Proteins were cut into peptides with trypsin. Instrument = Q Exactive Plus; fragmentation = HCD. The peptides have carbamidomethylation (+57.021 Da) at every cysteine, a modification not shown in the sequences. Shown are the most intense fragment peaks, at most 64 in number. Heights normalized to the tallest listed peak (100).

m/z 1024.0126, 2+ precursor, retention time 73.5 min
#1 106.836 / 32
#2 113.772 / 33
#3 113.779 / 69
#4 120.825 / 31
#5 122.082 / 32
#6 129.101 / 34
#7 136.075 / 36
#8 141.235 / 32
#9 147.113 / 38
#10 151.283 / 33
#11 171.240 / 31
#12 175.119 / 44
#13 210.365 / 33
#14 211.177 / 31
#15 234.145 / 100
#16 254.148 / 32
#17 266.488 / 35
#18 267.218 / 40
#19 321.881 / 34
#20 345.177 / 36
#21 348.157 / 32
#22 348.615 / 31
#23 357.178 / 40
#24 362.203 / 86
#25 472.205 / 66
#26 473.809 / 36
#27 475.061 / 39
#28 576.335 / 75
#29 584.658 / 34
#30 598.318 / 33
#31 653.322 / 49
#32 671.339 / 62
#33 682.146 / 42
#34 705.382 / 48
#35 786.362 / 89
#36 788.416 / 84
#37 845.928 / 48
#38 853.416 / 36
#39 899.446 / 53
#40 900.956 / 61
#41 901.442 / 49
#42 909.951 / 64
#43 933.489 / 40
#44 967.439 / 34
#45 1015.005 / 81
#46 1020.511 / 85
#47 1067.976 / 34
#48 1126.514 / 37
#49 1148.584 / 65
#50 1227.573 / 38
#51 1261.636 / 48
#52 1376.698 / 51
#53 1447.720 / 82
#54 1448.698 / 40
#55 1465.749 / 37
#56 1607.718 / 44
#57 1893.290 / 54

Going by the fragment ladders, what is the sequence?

The precursor is at m/z 1024.0126, its charge is 2+, and its neutral mass is 2046.011 Da.

Starting from water plus a proton (19.018), the y series reads from the C-terminus:
y1 147.113: +128.095 = K
y2 234.145: +87.032 = S
y3 362.203: +128.058 = Q
y5 576.335: +214.132 = a gap that may be L/I + T (this step gives no order)
y6 705.382: +129.047 = E
y8 933.489: +228.107 = a gap that may be D + L/I, or E + V, or M + P (this step gives no order)
y9 1020.511: +87.022 = S
y10 1148.584: +128.073 = Q
y12 1376.698: +228.114 = a gap that may be D + L/I, or E + V (this step gives no order)
y13 1447.720: +71.022 = A
Final y -> MH+: 599.30 = an open gap

b series, N-terminal residue first, counted from a proton (1.007):
b(n) 357.178: +356.171 = an open gap
b(n) 472.205: +115.027 = D
b(n) 671.339: +199.134 = a gap that may be A + K (this step gives no order)
b(n) 786.362: +115.023 = D
b(n) 899.446: +113.084 = L/I

Between the cleavages of b 472.205 and y 1447.720, by the precursor mass: 128.10 = K

Reading, N- to C-terminus: (356.171 Da)DKADLQS(228.107 Da)E(214.132 Da)QSK (unresolved stretches are given as masses). Leu and Ile weigh the same, so both are written L.

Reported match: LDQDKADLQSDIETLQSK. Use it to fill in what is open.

The gap of 356.171 is LDQ, calculated 356.170.
The gap of 228.107 is DI, calculated 228.111.
The gap of 214.132 is TL, calculated 214.132.
The peptide's calculated mass is 2046.012 Da.

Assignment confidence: 99%
Interpreted peaks: y1 = 147.113, y2 = 234.145, y3 = 362.203, y5 = 576.335, y6 = 705.382, y8 = 933.489, y9 = 1020.511, y10 = 1148.584, y12 = 1376.698, y13 = 1447.720, y14^2 = 788.416, y15^2 = 845.928, y16^2 = 909.951, b3 = 357.178, b4 = 472.205, b6 = 671.339, b7 = 786.362, b8 = 899.446, y1-18 = 129.101, y3-17 = 345.177, y16-18^2 = 900.956, y16-17^2 = 901.442, b6-18 = 653.322, prec-18^2 = 1015.005